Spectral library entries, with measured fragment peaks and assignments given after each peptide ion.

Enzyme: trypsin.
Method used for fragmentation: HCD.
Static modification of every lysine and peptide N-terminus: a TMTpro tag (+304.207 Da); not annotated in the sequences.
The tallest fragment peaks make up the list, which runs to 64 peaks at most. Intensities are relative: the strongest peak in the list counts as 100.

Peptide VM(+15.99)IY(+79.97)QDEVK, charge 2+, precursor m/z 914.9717
1673.81 ... 10.0%
1672.81 ... 6.3%
1671.80 ... 4.7%
1609.81 ... 21.2%
1608.81 ... 14.1%
1607.80 ... 12.7%
1606.80 ... 6.9%
1604.80 ... 6.6%
1603.80 ... 4.7%
1592.80 ... 4.4%
1590.79 ... 3.9%
1589.79 ... 3.6%
1575.83 ... 4.3%
1535.77 ... 6.5%
1529.85 ... 5.8%
1528.84 ... 4.1%
1512.83 ... 5.3%
1511.83 ... 5.0%
1509.83 ... 3.8%
1460.72 ... 3.8%
1425.66 ... 4.9% (y8)
1378.62 ... 6.0% (b8)
1361.66 ... 23.9% (y8-CH4SO)
1314.62 ... 15.5% (b8-CH4SO)
1286.62 ... 3.8%
1281.69 ... 4.9%
1279.55 ... 6.2% (b7)
1278.62 ... 9.6% (y7)
1215.55 ... 12.2% (b7-CH4SO)
1165.54 ... 13.9% (y6)
1150.51 ... 10.0% (b6)
1086.51 ... 17.1% (b6-CH4SO)
1070.55 ... 3.7%
1035.48 ... 3.5% (b5)
1006.55 ... 4.7%
971.49 ... 6.3% (b5-CH4SO)
922.51 ... 9.7% (y5)
907.43 ... 4.0% (b4)
905.96 ... 9.4% (parent-H2O^2+)
882.97 ... 100.0% (parent-CH4SO^2+)
874.99 ... 30.2%
873.96 ... 7.7%
865.98 ... 14.9% (parent-H3PO4^2+)
843.43 ... 5.9% (b4-CH4SO)
842.99 ... 42.1%
833.98 ... 13.9%
794.45 ... 13.1% (y4)
679.43 ... 27.8% (y3)
664.40 ... 8.9% (b3)
661.42 ... 7.5% (y3-H2O)
636.40 ... 4.6% (a3)
600.40 ... 9.3% (b3-CH4SO)
551.32 ... 14.9% (b2)
550.39 ... 19.8% (y2)
546.39 ... 6.0%
487.32 ... 13.9% (b2-CH4SO)
451.32 ... 55.2% (y1)
404.28 ... 58.8% (b1)
388.29 ... 7.2%
376.29 ... 37.2% (a1)
323.22 ... 4.1%
305.21 ... 23.4% (tag ion)
232.18 ... 3.6%
230.17 ... 24.9%
Match confidence: 0.99

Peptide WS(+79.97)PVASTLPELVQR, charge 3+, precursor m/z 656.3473
1847.83 ... 4.1%
1730.70 ... 3.9%
1113.62 ... 17.7% (y10)
1077.50 ... 5.5%
1052.45 ... 4.1%
1042.58 ... 15.8% (y9)
955.55 ... 9.4% (y8)
925.44 ... 4.8% (b5)
854.50 ... 8.9% (y7)
854.41 ... 10.2% (b4)
826.41 ... 6.6% (a4)
756.43 ... 5.7% (b4-H3PO4)
749.29 ... 3.8%
741.42 ... 100.0% (y6)
724.40 ... 4.2% (y6-NH3)
694.40 ... 4.1%
683.51 ... 3.8%
644.37 ... 8.1% (y5)
599.38 ... 25.1%
560.31 ... 24.8% (b2-H3PO4)
528.31 ... 10.9%
515.33 ... 8.9% (y4)
513.72 ... 3.8%
500.31 ... 4.8%
498.30 ... 4.2% (y4-NH3)
491.29 ... 6.6% (b1)
490.27 ... 5.7%
463.23 ... 8.0%
451.32 ... 21.2%
448.75 ... 7.2%
427.71 ... 21.0%
413.71 ... 7.9%
378.72 ... 4.7%
373.51 ... 3.5%
371.21 ... 24.2% (y6^2+)
364.72 ... 81.8%
329.19 ... 5.2%
321.21 ... 9.1%
315.19 ... 7.3%
311.10 ... 3.9%
305.21 ... 6.6% (tag ion)
282.76 ... 3.4%
278.98 ... 3.8%
276.00 ... 3.3%
268.39 ... 3.3%
261.01 ... 3.2%
255.17 ... 3.3%
247.54 ... 3.3%
242.11 ... 3.6%
238.15 ... 4.2%
230.17 ... 5.5%
224.40 ... 4.0%
220.02 ... 3.1%
216.10 ... 3.5%
212.32 ... 3.3%
201.31 ... 3.1%
178.26 ... 15.1%
175.12 ... 10.4% (y1)
169.13 ... 5.7%
168.90 ... 3.1%
149.10 ... 3.7%
136.97 ... 3.1%
136.07 ... 3.5%
120.08 ... 6.4%
Match confidence: 0.99